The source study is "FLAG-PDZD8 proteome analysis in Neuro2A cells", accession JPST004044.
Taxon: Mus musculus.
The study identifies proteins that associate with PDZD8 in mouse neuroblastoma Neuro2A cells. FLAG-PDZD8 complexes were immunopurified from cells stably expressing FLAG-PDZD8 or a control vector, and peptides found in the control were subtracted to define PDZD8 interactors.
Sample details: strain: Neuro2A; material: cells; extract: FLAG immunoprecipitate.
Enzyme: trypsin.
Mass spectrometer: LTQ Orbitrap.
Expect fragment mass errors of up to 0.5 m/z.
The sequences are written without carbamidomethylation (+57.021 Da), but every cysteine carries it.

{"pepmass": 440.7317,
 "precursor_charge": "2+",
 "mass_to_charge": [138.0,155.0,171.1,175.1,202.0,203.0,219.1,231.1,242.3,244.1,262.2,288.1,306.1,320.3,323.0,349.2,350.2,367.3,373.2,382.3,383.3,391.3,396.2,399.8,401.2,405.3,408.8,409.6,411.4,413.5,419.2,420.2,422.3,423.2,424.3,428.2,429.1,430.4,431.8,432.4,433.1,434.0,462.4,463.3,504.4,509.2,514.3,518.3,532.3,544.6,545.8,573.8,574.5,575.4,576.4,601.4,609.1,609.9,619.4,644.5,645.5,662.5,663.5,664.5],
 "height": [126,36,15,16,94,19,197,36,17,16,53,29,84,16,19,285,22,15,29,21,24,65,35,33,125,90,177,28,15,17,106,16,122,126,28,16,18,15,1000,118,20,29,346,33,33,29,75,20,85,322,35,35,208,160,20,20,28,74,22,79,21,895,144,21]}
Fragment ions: 262.2 [y2 +SR] | 349.2 [y3 +S] | 462.4 [y4 +L] | 575.4 [y5 +L] | 662.5 [y6 +S] | 405.3 [y7 2+ +M[+15.9949]] | 219.1 [b2 +AM[+15.9949]] | 306.1 [b3 +S] | 419.2 [b4 +L] | 532.3 [b5 +L] | 619.4 [b6 +S] | 644.5 [y6-H2O] | 288.1 [b3-H2O] | 401.2 [b4-H2O] | 514.3 [b5-H2O] | 391.3 [a4] | 431.8 [precursor-H2O 2+] | 350.2 [y3 iso1] | 420.2 [b4 iso1] | 463.3 [y4 iso1] | 576.4 [y5 iso1] | 663.5 [y6 iso1]
Proposed sequence: AM[+15.9949]SLLSSR (99%)
Mods: oxidation on M2; Molecular formula: C35H65N11O13S; Intensity explained: 65%; Cleavages seen: 6 of 7; From protein: Probable helicase senataxin (Setx, A2AKX3); Taxon: Mus musculus; Neutral mass: 879.449 Da; Order not fixed by the main ion series: S7-R8